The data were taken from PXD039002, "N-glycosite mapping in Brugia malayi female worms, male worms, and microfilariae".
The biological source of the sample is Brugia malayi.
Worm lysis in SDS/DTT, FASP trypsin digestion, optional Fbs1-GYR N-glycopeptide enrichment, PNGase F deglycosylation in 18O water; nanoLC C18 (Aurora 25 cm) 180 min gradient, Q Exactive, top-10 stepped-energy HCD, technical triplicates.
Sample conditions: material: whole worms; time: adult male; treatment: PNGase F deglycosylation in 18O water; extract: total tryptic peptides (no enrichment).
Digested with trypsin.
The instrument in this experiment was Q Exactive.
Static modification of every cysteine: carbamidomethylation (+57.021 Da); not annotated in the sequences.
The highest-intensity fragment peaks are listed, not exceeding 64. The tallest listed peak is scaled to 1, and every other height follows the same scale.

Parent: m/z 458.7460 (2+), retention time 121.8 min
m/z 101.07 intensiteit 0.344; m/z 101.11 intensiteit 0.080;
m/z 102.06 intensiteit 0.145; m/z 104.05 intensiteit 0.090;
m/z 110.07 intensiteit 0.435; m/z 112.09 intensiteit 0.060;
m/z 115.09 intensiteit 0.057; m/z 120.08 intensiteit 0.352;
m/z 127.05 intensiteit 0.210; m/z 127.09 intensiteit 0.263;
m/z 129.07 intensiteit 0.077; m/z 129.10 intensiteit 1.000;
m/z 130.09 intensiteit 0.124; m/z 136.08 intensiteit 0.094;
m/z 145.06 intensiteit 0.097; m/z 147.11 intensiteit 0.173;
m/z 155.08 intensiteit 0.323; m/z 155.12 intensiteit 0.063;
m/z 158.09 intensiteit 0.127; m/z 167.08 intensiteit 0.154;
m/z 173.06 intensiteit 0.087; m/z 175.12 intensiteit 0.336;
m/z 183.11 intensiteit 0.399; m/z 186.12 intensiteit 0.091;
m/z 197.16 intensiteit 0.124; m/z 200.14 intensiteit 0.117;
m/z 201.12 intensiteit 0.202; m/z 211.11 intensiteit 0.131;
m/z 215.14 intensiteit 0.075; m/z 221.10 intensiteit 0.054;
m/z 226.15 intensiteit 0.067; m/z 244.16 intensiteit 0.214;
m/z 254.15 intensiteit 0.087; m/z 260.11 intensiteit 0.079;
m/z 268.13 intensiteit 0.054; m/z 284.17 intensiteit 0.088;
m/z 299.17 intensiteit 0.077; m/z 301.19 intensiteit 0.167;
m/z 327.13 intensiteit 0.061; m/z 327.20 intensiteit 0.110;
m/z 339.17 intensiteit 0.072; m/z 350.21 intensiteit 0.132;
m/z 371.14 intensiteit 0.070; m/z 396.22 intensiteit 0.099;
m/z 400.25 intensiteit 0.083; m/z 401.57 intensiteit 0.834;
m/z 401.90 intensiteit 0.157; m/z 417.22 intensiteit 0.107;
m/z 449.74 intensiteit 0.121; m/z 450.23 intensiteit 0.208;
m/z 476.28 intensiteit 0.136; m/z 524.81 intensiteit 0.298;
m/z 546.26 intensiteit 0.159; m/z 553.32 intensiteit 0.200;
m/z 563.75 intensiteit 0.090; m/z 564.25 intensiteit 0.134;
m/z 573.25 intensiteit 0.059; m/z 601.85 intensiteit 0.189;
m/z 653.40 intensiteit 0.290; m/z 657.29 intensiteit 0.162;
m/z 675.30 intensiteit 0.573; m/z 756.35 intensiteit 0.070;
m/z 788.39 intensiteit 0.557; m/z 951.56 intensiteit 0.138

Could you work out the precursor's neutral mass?
First m/z − 1.00728, then × 2: 915.477 Da.

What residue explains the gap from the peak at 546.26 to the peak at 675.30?
Between the peaks lies a gap of 129.04, matching glutamate (E), for which the residue mass is 129.04.

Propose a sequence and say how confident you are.
KLEEQNR
P(correct): 99%

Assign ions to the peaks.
[(175.12, "y1"), (417.22, "y3"), (546.26, "y4"), (675.30, "y5"), (788.39, "y6"), (158.09, "y1-NH3"), (101.11, "a1"), (450.23, "p-NH3^2"), (101.07, "imm Q"), (102.06, "imm E"), (112.09, "imm R-NH3")]